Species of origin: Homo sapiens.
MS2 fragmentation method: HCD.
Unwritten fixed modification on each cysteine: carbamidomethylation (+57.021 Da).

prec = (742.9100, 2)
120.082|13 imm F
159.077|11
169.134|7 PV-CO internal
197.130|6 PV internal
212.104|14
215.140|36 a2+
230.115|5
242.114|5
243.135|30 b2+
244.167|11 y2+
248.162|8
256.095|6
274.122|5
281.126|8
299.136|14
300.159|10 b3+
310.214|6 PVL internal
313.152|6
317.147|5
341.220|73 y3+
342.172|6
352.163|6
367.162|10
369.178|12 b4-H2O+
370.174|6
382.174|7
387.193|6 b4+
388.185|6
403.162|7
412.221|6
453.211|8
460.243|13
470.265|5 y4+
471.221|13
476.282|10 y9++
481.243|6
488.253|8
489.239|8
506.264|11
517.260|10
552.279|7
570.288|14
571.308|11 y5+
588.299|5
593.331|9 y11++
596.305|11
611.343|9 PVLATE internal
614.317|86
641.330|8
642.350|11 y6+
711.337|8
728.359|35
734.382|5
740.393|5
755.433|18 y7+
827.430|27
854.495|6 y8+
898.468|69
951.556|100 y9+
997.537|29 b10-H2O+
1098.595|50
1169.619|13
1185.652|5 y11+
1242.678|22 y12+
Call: LEGSFPVLATEPPK
P(correct): 0.99
PTMs: none
Explained intensity: 44%
Protein: Beta-crystallin B1 (CRYBB1, P53674)
Protein's organism: Homo sapiens